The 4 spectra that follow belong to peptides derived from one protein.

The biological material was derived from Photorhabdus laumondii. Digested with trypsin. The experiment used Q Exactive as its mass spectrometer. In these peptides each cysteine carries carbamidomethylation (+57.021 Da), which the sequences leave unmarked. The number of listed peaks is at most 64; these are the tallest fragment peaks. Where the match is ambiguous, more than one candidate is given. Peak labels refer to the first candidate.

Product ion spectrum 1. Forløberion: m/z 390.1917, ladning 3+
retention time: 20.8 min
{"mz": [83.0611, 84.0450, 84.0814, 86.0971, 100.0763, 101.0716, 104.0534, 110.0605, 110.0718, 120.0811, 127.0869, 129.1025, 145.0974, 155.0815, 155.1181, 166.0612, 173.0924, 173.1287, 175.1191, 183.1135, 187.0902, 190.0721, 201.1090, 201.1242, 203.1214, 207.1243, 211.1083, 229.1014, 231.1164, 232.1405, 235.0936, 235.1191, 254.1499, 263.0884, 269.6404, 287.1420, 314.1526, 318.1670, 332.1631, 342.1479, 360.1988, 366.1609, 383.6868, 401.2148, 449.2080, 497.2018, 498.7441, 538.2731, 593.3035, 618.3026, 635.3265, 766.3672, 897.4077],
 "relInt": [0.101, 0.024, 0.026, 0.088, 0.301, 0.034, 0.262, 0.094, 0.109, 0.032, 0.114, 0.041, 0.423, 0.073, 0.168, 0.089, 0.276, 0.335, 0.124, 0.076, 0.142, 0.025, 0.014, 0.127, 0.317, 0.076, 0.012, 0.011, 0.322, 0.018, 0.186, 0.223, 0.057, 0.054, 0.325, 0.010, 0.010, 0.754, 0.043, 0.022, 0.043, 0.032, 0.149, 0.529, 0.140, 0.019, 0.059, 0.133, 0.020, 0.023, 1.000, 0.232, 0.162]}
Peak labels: y1 +R at 175.1191; y3 +PE at 401.2148; y3(2+) at 201.1090; y4 +H at 538.2731; y4(2+) at 269.6404; y5 +P at 635.3265; y5(2+) at 318.1670; y6 +M at 766.3672; y6(2+) at 383.6868; y7 +M at 897.4077; y7(2+) at 449.2080; y8(2+) +V at 498.7441; b2 +AT at 173.0924; y5-NH3 at 618.3026; b2-H2O at 155.0815; b3-H2O at 254.1499; a2 at 145.0974; internal TV-CO at 173.1287; internal TV-H2O at 183.1135; internal TV at 201.1242; internal VM-CO at 203.1214; internal PH-CO at 207.1243; internal MP at 229.1014; internal VM at 231.1164; internal MM-CO at 235.0936; internal PH at 235.1191; internal MM at 263.0884; internal TVM-H2O at 314.1526; internal TVM at 332.1631; internal MPH at 366.1609; internal MMPH at 497.2018; E-H2O immonium at 84.0450; M immonium at 104.0534; H immonium at 110.0718
Proposed peptides:
- ATVMMPHPER (confident)

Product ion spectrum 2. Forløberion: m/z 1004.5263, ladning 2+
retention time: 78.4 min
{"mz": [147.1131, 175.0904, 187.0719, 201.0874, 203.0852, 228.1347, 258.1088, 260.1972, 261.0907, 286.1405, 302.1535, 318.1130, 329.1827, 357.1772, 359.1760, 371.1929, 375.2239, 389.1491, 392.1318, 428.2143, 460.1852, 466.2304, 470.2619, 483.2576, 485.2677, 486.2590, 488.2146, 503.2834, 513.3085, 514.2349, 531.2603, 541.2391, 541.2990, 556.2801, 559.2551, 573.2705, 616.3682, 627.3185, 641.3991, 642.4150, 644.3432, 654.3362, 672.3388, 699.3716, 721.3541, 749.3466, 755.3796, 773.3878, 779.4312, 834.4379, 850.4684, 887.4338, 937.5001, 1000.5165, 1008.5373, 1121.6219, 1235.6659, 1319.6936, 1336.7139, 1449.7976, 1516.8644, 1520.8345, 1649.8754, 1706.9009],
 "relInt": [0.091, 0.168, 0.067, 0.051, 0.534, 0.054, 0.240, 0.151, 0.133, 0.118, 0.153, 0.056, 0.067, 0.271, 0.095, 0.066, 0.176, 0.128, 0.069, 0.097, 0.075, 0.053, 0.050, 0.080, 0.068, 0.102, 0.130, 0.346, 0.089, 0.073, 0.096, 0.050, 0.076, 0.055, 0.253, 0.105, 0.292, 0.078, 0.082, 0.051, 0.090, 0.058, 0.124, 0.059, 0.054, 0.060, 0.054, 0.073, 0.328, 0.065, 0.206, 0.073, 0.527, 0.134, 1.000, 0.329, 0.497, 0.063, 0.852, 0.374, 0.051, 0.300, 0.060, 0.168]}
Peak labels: y1 +K at 147.1131; y2 +L at 260.1972; y3 +D at 375.2239; y4 +Q at 503.2834; y5 +I at 616.3682; y6 +Y at 779.4312; y7 +A at 850.4684; y8 +S at 937.5001; y9 +A at 1008.5373; y10 +I at 1121.6219; y11 +N at 1235.6659; y12 +T at 1336.7139; y13 +L at 1449.7976; y14 +A at 1520.8345; y15 +E at 1649.8754; y16 +G at 1706.9009; b2 +MA at 203.0852; b3 +V at 302.1535; b4 +G at 359.1760; b5 +E at 488.2146; b6 +A at 559.2551; b7 +L at 672.3388; b8 +T at 773.3878; b9 +N at 887.4338; b10 +I at 1000.5165; y4-H2O at 485.2677; y4-NH3 at 486.2590; y12-NH3 at 1319.6936; b6-H2O at 541.2391; b8-H2O at 755.3796; a2 at 175.0904; a6 at 531.2603; a7 at 644.3432; internal GE at 187.0719; internal EA at 201.0874; internal NI at 228.1347; internal GEA at 258.1088; internal VGE at 286.1405; internal LTN at 329.1827; internal IQD at 357.1772; internal GEAL at 371.1929; internal IQDL at 470.2619
Proposed peptides:
- MAVGEALTNIASAYIQDLK (confident)

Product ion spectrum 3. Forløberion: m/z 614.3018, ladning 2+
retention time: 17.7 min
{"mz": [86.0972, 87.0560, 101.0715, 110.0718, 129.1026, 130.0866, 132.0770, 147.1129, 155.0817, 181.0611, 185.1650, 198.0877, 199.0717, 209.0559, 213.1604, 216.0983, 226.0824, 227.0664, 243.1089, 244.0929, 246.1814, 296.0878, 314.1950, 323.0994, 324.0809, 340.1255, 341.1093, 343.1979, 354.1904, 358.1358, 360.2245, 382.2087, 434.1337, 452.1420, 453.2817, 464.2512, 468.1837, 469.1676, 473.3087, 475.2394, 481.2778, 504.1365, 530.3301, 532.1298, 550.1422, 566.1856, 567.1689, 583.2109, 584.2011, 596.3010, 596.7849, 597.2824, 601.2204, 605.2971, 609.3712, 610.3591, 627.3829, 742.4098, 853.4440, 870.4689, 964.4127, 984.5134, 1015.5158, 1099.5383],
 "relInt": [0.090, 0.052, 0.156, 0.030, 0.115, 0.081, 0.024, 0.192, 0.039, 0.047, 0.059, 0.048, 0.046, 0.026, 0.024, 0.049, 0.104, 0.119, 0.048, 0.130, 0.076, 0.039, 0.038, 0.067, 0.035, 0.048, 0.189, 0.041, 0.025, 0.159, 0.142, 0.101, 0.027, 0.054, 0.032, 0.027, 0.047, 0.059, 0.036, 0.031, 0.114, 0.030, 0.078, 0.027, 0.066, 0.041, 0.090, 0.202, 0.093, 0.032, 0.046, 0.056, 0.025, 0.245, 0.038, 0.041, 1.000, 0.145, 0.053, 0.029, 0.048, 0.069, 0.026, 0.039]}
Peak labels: y1 +K at 147.1129; y2 +V at 246.1814; y3 +N at 360.2245; y4 +L at 473.3087; y5 +G at 530.3301; y6 +P at 627.3829; y6(2+) at 314.1950; y7 +D at 742.4098; y8 +Q at 870.4689; y9 +N at 984.5134; y10 +D at 1099.5383; b2 +QD at 244.0929; b3 +N at 358.1358; b5 +QD at 601.2204; y1-H2O at 129.1026; y1-NH3 at 130.0866; y3-NH3 at 343.1979; y6-NH3 at 610.3591; y8-NH3 at 853.4440; b2-H2O at 226.0824; b2-NH3 at 227.0664; b3-H2O at 340.1255; b3-NH3 at 341.1093; b4-H2O at 468.1837; b4-NH3 at 469.1676; b5-H2O at 583.2109; b5-NH3 at 584.2011; b9-H2O at 964.4127; a1 at 101.0715; a2 at 216.0983; precursor-H2O(2+) at 605.2971; internal PG at 155.0817; internal NQ at 243.1089; internal PGLN at 382.2087; internal PGLNV at 481.2778; L/I immonium at 86.0972; N immonium at 87.0560
Proposed peptides:
- QDNQDPGLNVK (confident)

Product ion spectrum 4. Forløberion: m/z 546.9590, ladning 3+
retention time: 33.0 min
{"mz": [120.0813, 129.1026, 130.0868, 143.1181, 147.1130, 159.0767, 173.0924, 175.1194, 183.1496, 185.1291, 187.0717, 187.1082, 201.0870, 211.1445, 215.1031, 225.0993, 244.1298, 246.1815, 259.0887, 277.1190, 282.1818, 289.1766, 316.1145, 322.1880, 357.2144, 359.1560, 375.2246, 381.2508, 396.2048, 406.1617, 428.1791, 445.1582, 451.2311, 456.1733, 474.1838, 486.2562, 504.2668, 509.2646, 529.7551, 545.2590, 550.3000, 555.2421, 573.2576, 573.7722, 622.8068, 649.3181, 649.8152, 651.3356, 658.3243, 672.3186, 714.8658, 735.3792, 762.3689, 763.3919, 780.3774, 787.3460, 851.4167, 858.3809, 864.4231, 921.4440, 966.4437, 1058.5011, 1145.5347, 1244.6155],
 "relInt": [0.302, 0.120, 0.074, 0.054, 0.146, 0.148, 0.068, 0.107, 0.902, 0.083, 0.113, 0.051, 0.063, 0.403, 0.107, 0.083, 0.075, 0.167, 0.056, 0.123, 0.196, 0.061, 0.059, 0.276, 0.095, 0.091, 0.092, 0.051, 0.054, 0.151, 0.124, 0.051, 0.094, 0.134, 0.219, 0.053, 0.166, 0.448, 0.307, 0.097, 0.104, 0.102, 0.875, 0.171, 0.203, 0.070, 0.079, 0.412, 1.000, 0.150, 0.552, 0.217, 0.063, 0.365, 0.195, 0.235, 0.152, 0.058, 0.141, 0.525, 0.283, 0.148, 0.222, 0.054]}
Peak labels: y1 +R at 175.1194; y2 +F at 322.1880; y3 +E at 451.2311; y4 +V at 550.3000; y6 +GQ at 735.3792; y7 +E at 864.4231; y8 +G at 921.4440; y9 +H at 1058.5011; y9(2+) at 529.7551; y10 +S at 1145.5347; y11 +V at 1244.6155; y11(2+) at 622.8068; y12(2+) +A at 658.3243; y13(2+) +I at 714.8658; y14(2+) +P at 763.3919; y14(3+) at 509.2646; b2 +IP at 211.1445; y12-H2O(2+) at 649.3181; y12-NH3(2+) at 649.8152; a2 at 183.1496; internal GE-CO at 159.0767; internal IA at 185.1291; internal GE at 187.0717; internal VS at 187.1082; internal SH at 225.0993; internal EF at 277.1190; internal PIA at 282.1818; internal PIAV at 381.2508; F immonium at 120.0813
Proposed peptides:
- IPIAVSHGEGQVEFR (confident)
Likely also present: KDDDVVDAEFEEVK [z=3] - y1 at 147.1130; b2 at 244.1298; y2 at 246.1815; b3 at 359.1560; y3 at 375.2246; b4 at 474.1838; y4 at 504.2668; b5 at 573.2576; y5 at 651.3356; b6 at 672.3186; y6 at 780.3774; b7 at 787.3460; y7 at 851.4167; b8 at 858.3809; y8 at 966.4437

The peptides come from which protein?
Phosphoribosylformylglycinamidine synthase (purL, Q7N1Z4).

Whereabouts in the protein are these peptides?
MAVGEALTNIASAYIQDLK (713-731), QDNQDPGLNVK (1010-1020), IPIAVSHGEGQVEFR (1190-1204), ATVMMPHPER (1254-1263).

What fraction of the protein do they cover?
The peptides include 55 of the 1295 residues of the protein (4%).